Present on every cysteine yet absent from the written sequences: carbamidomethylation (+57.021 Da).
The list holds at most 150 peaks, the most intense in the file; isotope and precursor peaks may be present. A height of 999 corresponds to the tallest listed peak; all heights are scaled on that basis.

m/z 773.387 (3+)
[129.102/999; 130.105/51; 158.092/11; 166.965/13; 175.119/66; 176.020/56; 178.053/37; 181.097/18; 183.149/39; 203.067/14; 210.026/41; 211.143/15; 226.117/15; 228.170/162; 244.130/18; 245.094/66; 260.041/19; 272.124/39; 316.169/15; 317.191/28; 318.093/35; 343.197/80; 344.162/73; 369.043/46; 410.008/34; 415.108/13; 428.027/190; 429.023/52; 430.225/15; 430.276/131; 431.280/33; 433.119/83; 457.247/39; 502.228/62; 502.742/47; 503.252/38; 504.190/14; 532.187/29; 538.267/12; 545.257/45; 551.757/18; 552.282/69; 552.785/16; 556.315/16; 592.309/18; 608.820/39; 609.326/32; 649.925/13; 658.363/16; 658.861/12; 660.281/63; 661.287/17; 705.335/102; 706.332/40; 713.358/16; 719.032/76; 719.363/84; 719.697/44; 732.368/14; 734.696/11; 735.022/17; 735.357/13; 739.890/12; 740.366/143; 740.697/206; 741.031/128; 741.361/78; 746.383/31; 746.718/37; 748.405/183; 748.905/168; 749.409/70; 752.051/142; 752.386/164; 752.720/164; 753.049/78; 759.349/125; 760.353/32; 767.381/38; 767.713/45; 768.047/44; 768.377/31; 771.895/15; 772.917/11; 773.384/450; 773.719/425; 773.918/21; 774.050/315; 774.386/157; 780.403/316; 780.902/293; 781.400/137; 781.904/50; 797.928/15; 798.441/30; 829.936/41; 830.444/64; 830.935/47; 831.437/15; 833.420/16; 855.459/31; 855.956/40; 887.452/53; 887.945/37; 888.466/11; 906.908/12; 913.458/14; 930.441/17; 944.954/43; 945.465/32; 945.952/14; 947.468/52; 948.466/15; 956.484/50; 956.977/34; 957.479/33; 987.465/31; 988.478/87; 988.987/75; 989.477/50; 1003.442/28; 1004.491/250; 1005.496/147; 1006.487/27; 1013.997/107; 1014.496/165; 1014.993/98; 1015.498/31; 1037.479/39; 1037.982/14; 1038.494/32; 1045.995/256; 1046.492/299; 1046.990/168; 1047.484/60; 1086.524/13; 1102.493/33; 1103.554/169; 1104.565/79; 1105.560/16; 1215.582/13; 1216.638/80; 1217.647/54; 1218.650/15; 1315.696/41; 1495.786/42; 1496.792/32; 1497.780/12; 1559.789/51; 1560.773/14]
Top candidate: VKDSDDVPM(ox)VLVGNKCDLAAR, probability 99%
Formula: C96H164N28O34S2
Cleavages seen: 17 of 20
Observed mass: 2317.139 Da
Stretches of unproven order: P8-M9, C16-D17
Assignments:
ion	m/z
y1	175.12
y3	317.19
y4	430.28
y6	705.34
y7	833.42
y8	947.47
y9	1004.49
y9²⁺	502.74
y10	1103.55
y10²⁺	552.28
y11	1216.64
y11²⁺	608.82
y12	1315.70
y12²⁺	658.36
y14	1559.79
y14²⁺	780.40
y15²⁺	829.94
y16²⁺	887.45
y18²⁺	988.48
y19²⁺	1046.00
y20³⁺	740.37
b2	228.17
b3	343.20
b4	430.23
b5	545.26
b6	660.28
b7	759.35
b9	1003.44
b9²⁺	502.23
b10	1102.49
b10²⁺	551.76
b11	1215.58
b17²⁺	944.95
y1-NH3	158.09
y6-H2O²⁺	344.16
y8-NH3	930.44
y9-NH3	987.47
y10-NH3	1086.52
y14-CH4SO²⁺	748.41
y18-CH4SO²⁺	956.48
y19-CH4SO²⁺	1014.00
y19-NH3²⁺	1037.48
b2-NH3	211.14
prec-CH4SO³⁺	752.05
prec-H2O³⁺	767.38
prec³⁺	773.38
internal DS	203.07
internal KD	244.13
internal PM(ox)	245.09
internal DSD	318.09
internal DSDD	433.12
internal PM(ox)VL	457.25
internal PM(ox)VLV	556.32
y4 iso1	431.28
y10²⁺ iso1	552.79
y11²⁺ iso1	609.33
y12²⁺ iso1	658.86
b6 iso1	661.29
y6 iso1	706.33
y20³⁺ iso1	740.70
y20³⁺ iso2	741.03
y20³⁺ iso3	741.36
y14-CH4SO²⁺ iso1	748.91
y14-CH4SO²⁺ iso2	749.41
prec-CH4SO³⁺ iso1	752.39
prec-CH4SO³⁺ iso2	752.72
prec-CH4SO³⁺ iso3	753.05
b7 iso1	760.35
prec-H2O³⁺ iso1	767.71
prec-H2O³⁺ iso2	768.05
prec-H2O³⁺ iso3	768.38
prec³⁺ iso1	773.72
prec³⁺ iso2	774.05
prec³⁺ iso3	774.39
y14²⁺ iso1	780.90
y14²⁺ iso2	781.40
y14²⁺ iso3	781.90
y15²⁺ iso1	830.44
y8 iso1	948.47
y18²⁺ iso1	988.99
y9 iso1	1005.50
y19-CH4SO²⁺ iso1	1014.50
y19-CH4SO²⁺ iso2	1014.99
y19-CH4SO²⁺ iso3	1015.50
y19-NH3²⁺ iso1	1037.98
y19²⁺ iso1	1046.49
y19²⁺ iso2	1046.99
y19²⁺ iso3	1047.48
y10 iso1	1104.57
y10 iso2	1105.56
y11 iso1	1217.65
y11 iso2	1218.65

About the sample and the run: The material is from Homo sapiens. Recorded for this sample: material: UPS1 protein standard spike-in; dose: 600 fmol UPS1; method: Q Exactive shotgun LC-MS/MS. The protein sample was treated with trypsin for digestion. These are HCD spectra.